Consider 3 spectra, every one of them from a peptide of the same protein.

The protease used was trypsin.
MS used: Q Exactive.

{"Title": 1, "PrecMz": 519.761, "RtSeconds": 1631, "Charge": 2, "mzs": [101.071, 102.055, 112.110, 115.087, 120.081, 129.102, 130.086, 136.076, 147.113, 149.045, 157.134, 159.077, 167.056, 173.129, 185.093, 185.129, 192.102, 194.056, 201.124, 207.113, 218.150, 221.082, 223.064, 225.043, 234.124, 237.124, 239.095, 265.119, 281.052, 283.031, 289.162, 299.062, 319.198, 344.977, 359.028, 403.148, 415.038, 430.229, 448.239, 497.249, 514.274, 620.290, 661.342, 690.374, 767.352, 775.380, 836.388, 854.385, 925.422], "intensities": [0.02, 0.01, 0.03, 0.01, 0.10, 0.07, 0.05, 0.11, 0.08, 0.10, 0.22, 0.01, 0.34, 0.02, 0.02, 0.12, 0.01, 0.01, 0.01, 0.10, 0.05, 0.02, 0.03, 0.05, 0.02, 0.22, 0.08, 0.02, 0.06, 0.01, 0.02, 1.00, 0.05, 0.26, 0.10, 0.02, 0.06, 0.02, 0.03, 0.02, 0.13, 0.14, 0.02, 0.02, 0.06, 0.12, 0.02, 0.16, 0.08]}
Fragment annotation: 147.113 = y1 +K, 218.150 = y2 +A, 319.198 = y3 +T, 448.239 = y4 +E, 620.290 = y6 +GD, 767.352 = y7 +F, 854.385 = y8 +S, 925.422 = y9 +A, 185.129 = b2 +IA, 129.102 = y1-18, 130.086 = y1-17, 201.124 = y2-17, 430.229 = y4-18, 836.388 = y8-18, 157.134 = a2, 403.148 = internal-GDET, 102.055 = imm. E, 120.081 = imm. F
Proposed sequence: IASFGDETAK (prob. 0.99)

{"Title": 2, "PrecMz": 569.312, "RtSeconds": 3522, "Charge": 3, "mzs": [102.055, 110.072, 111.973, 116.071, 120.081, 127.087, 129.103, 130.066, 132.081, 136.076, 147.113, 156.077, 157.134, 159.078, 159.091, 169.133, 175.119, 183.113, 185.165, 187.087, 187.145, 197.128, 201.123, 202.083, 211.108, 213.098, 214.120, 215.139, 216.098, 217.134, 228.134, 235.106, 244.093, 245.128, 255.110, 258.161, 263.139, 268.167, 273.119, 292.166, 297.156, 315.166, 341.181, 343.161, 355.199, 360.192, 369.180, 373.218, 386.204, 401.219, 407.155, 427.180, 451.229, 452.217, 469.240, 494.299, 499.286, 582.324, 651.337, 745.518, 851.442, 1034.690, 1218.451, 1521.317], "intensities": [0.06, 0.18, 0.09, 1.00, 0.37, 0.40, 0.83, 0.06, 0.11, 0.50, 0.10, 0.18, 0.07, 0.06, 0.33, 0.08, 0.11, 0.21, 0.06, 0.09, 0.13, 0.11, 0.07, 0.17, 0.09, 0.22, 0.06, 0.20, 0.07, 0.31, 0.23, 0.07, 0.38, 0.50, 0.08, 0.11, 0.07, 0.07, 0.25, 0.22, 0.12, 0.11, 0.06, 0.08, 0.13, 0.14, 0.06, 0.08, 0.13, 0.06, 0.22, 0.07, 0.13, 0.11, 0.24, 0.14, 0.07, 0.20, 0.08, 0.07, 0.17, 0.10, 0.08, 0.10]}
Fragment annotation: 116.071 = y1 +P, 263.139 = y2 +F, 360.192 = y3 +P, 228.134 = b2 +IN, 315.166 = b3 +S, 386.204 = b4 +A, 499.286 = b5 +I, 245.128 = y2-18, 211.108 = b2-17, 297.156 = b3-18, 369.180 = b4-17, 582.324 = b6-18, 255.110 = internal-NSA-18, 273.119 = internal-NSA, 343.161 = internal-VNE, 407.155 = internal-NEY, 102.055 = imm. E, 120.081 = imm. F, 136.076 = imm. Y
Proposed sequence: INSAITIVNEYKPFP (prob. 0.99)

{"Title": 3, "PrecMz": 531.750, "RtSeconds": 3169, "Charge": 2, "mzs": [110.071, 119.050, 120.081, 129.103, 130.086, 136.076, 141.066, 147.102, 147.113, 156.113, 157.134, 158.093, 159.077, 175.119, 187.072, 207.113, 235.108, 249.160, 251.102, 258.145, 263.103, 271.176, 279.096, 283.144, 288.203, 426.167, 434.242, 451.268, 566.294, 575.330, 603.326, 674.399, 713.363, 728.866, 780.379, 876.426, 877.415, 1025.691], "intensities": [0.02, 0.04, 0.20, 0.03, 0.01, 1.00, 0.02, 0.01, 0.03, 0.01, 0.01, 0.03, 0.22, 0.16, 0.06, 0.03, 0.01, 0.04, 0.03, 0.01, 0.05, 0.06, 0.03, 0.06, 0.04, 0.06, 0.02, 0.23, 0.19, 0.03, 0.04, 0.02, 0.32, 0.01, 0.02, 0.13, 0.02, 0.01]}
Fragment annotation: 175.119 = y1 +R, 288.203 = y2 +L, 451.268 = y3 +Y, 566.294 = y4 +D, 713.363 = y5 +F, 876.426 = y6 +Y, 187.072 = b2 +DA, 158.093 = y1-17, 271.176 = y2-17, 434.242 = y3-17, 159.077 = a2, 207.113 = internal-AY-28, 235.108 = internal-AY, 251.102 = internal-DY-28, 263.103 = internal-FD, 279.096 = internal-DY, 426.167 = internal-YFD, 120.081 = imm. F, 136.076 = imm. Y
Proposed sequence: DAYFDYLR (prob. 0.99)

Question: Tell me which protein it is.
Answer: Transport-associated protein (TPE_2365, S6A925, Treponema pedis).

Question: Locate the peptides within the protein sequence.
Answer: IASFGDETAK (10-19), DAYFDYLR (68-75), INSAITIVNEYKPFP (259-273).

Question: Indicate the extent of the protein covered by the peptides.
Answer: Coverage 12% (33/273 residues).